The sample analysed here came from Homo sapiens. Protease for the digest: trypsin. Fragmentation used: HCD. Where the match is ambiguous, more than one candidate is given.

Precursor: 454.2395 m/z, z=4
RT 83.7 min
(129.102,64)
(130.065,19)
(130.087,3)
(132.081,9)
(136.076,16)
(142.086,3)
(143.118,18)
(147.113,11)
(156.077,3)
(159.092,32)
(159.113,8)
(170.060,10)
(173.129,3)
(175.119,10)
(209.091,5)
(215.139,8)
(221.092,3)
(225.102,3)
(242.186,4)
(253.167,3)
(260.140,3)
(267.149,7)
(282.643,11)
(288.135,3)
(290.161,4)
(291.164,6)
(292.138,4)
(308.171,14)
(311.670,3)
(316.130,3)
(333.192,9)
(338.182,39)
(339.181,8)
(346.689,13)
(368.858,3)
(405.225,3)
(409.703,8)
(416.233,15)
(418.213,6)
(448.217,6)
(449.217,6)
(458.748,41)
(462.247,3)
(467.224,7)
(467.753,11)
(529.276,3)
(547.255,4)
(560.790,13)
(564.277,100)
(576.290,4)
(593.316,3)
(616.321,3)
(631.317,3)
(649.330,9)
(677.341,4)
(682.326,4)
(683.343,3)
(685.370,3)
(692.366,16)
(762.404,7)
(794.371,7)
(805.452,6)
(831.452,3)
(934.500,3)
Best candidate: (carb)-GIHKNTWELKPEYR
Estimated confidence: 99%
Molecular formula: C82H124N24O23 | Precursor error: +1.0 ppm | Explained intensity: 53% | Bond coverage: 9 of 13 | Protein: General transcription factor IIF subunit 2 (GTF2F2, P13984) | Position in protein: 227-240 | Protein's organism: Homo sapiens | Order not fixed by the main ion series: G1-N5
Fragment assignments: 136.08 [imm Y]; 159.09 [imm W]; 175.12 [y1]; 242.19 [internal LK]; 260.14 [internal TW-CO]; 282.64 [y4 2+]; 288.14 [internal TW]; 316.13 [internal WE]; 338.18 [y2]; 346.69 [y5 2+]; 449.22 [y3-H2O]; 458.75 [y7-H2O 2+]; 462.25 [b4-NH3]; 467.22 [y3]; 467.75 [y7 2+]; 547.26 [y4-NH3]; 560.79 [y8 2+]; 564.28 [y4]; 576.29 [b5-NH3]; 593.32 [b5]; 677.34 [b6-NH3]; 692.37 [y5]; 805.45 [y6]; 934.50 [y7]